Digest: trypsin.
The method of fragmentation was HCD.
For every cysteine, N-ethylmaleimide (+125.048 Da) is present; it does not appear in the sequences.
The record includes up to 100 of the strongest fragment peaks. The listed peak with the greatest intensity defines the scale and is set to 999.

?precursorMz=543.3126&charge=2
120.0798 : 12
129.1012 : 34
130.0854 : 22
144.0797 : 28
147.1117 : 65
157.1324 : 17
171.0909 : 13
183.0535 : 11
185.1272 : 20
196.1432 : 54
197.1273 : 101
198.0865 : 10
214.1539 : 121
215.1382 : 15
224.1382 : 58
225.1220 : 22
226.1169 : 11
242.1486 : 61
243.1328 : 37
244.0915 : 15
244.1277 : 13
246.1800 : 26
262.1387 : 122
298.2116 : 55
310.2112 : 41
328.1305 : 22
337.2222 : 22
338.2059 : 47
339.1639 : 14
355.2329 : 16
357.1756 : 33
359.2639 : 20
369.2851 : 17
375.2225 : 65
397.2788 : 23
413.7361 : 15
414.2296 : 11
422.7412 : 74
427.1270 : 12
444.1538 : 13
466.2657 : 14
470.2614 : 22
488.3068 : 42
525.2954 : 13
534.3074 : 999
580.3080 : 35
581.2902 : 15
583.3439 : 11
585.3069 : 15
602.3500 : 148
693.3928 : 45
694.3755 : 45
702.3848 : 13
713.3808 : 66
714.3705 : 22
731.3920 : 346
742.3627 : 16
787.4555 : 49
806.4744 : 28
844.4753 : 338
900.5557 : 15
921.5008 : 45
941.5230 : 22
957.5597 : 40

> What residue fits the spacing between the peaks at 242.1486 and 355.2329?
The gap comes to 113.0843. The residue that fits is leucine or isoleucine (L/I), residue mass 113.0841.

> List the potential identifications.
{"QLIENLLDK": 0.99}

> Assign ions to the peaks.
129.1012 y1-H2O+
130.0854 y1-NH3+
147.1117 y1+
214.1539 a2+
215.1382 internal IE-CO
224.1382 b2-H2O+
225.1220 b2-NH3+
242.1486 b2+
243.1328 internal IE
244.0915 internal EN
244.1277 y2-H2O+
262.1387 y2+
337.2222 b3-H2O+
338.2059 b3-NH3+
339.1639 internal IEN-H2O
355.2329 b3+
357.1756 internal IEN
375.2225 y3+
413.7361 y7-H2O++
414.2296 y7-NH3++
422.7412 y7++
466.2657 b4-H2O+
470.2614 internal LIEN
488.3068 y4+
534.3074 parent-H2O++
580.3080 b5-H2O+
581.2902 b5-NH3+
602.3500 y5+
693.3928 b6-H2O+
694.3755 b6-NH3+
713.3808 y6-H2O+
714.3705 y6-NH3+
731.3920 y6+
806.4744 b7-H2O+
844.4753 y7+
921.5008 b8-H2O+
957.5597 y8+

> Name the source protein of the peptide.
Phosphoglycerate kinase (Rt10032_c02g0640, A0A511K8E3, Rhodotorula toruloides), residues 225 to 233 (other genes whose proteins hold it: 1).

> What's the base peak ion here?
The identity of the m/z 534.3074 peak is parent-H2O++: the whole peptide after loss of water.